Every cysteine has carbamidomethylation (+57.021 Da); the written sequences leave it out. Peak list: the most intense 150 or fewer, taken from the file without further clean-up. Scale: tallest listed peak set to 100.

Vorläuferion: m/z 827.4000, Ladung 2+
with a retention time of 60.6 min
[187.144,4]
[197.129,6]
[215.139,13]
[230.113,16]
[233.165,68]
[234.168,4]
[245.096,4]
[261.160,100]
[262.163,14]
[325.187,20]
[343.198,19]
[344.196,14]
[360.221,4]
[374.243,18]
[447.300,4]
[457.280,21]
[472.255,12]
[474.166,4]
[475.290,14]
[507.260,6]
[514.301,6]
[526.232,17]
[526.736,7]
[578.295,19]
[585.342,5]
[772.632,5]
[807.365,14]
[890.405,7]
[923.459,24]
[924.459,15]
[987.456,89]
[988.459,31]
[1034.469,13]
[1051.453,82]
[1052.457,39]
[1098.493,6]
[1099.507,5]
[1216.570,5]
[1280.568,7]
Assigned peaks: y3+ = 360.22; y4+ = 507.26; y5+ = 578.30; y8+ = 807.37; y10+ = 1051.45; y10++ = 526.23; y12+ = 1280.57; b2+ = 261.16; b3+ = 374.24; b4+ = 475.29; y3-NH3+ = 343.20; y5-CH4SO+ = 514.30; y9-CH4SO+ = 890.41; y10-CH4SO+ = 987.46; b4-H2O+ = 457.28; b5-H2O+ = 585.34; a2+ = 233.17; int. LT-CO = 187.14; int. LT-H2O = 197.13; int. LT = 215.14; int. TQ = 230.11; int. PM[+15.9949] = 245.10; int. PM[+15.9949]GGD = 474.17; a2+ M+1 = 234.17; b2+ M+1 = 262.16; y10++ M+1 = 526.74; y10-CH4SO+ M+1 = 988.46; y10+ M+1 = 1052.46
Likeliest peptide: IFLTQPM[+15.9949]GGDAM[+15.9949]NVK
Posterior probability: 99%
PTMs: oxidation on M7 and oxidation on M12 | Elemental formula: C71H116N18O23S2 | Monoisotopic mass: 1652.7902 Da | Bonds covered: 8 of 14 | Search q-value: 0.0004 | Observed mass: 1652.785 Da | Order not shown by the fragments: I1-F2, P6-M7, G8-D10, N13-K15

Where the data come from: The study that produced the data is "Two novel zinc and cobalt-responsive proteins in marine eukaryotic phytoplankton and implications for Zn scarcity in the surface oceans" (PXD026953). Recorded for this sample: organism: Thalassiosira pseudonana; strain: CCMP1335; material: whole cells; treatment: cobalt added (no zinc); time: log phase; medium: EDTA-buffered trace metal seawater medium. Proteins were proteolysed with trypsin. The mass spectrometer used for acquisition was Q Exactive.